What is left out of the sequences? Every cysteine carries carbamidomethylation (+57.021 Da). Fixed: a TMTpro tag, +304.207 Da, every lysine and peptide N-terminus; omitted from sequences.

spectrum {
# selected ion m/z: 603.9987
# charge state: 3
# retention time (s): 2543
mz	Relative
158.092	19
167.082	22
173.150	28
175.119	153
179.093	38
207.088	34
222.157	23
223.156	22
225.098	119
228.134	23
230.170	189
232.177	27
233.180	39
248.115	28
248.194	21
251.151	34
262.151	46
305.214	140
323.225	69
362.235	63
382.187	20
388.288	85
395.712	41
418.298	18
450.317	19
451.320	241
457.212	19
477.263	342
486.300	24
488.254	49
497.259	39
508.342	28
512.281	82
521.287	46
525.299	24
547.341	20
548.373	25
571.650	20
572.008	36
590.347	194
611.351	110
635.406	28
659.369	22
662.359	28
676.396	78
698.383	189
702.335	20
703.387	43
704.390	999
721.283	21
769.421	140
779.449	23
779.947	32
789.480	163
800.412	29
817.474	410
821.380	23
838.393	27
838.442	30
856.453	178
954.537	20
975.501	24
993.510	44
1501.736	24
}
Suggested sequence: GDLNIHSASCK
P(correct): 99%
Modifications: only the fixed ones; Calculated monoisotopic mass: 1808.9700 Da; Cleavages seen: 10 of 10; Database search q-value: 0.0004; Protein: Chitinase-like protein 3 (Chil3, O35744); Protein's organism: Mus musculus; Precursor neutral mass: 1808.974 Da
Assigned peaks: b4 = 704.390, b5 = 817.474, b2 = 477.263, y1 = 451.320, b3 = 590.347, y3 = 698.383, y5 = 856.453, a5 = 789.480, intact tag = 305.214, y4 = 769.421, internal-HS = 225.098, y2 = 611.351, b7-H2O++ = 512.281, a4 = 676.396, b1 = 362.235, y6-H2O++ = 488.254, b7++ = 521.287, y6 = 993.510, y6++ = 497.259, internal-IH = 251.151, internal-HS-H2O = 207.088, y5-H2O = 838.442, y6-H2O = 975.501, internal-LN = 228.134, internal-IH-CO = 223.156, b6 = 954.537

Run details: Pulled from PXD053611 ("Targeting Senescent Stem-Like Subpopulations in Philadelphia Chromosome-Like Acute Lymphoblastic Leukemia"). Organism: Mus musculus. Sample details: run type: fraction series; material: leukemia cells from xenograft; health: CRLF2-rearranged Ph-like B-cell acute lymphoblastic leukemia; treatment: ruxolitinib in vivo; extract: TiO2 phosphopeptide enrichment; mixed channels: ruxolitinib 0, 3, 7, 28, 56 days in two xenograft models; fraction: 13. Enzyme used for proteolysis: trypsin. Note that the data were acquired on Q Exactive HF with HCD fragmentation.